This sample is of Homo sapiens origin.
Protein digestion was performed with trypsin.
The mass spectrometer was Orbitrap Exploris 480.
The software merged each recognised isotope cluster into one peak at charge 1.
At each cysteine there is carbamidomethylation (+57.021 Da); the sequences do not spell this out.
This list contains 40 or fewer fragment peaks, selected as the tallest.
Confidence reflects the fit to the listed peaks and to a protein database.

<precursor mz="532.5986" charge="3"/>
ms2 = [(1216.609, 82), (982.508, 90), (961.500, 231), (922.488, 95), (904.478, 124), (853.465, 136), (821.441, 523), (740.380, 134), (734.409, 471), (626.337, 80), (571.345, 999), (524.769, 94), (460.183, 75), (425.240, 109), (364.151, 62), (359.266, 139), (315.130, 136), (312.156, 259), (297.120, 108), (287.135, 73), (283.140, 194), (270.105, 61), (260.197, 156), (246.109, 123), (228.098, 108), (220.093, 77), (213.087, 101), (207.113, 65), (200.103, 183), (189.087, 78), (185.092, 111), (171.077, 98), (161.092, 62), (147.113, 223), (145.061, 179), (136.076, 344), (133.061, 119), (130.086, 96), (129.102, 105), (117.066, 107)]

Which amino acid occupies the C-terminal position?
Lysine, written K.

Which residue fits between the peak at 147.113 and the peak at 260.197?
Taking the difference yields 113.084, in agreement with leucine or isoleucine (L/I), residue mass 113.084.

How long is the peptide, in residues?
It contains 15 residues.

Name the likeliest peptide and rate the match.
1. (+42.01)-GNTKSSGTSYPDVLK (confidence 90%)

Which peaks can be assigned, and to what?
- 117.066: internal SG-CO
- 129.102: y1-H2O
- 130.086: y1-NH3
- 136.076: immonium Y
- 145.061: internal SG
- 147.113: y1
- 161.092: internal TS-CO
- 171.077: internal TS-H2O
- 185.092: internal PD-CO
- 189.087: internal TS
- 213.087: internal PD
- 228.098: internal SGT-H2O
- 246.109: internal SGT
- 260.197: y2
- 287.135: a3
- 297.120: b3-H2O
- 312.156: internal PDV
- 315.130: b3
- 359.266: y3
- 425.240: internal PDVL
- 524.769: y10-H2O^2
- 571.345: y5
- 734.409: y6
- 821.441: y7
- 904.478: y8-H2O
- 922.488: y8
- 961.500: y9-H2O

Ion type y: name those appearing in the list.
y1, y2, y3, y5, y6, y7 and y8.

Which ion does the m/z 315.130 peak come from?
The ion b3 gives the peak at m/z 315.130; it corresponds to the first 3 residues (GNT), charge 1+.

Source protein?
Serine protease 1 (PRSS1, P00760, Bos taurus), residues 145 to 159.

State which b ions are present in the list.
b3.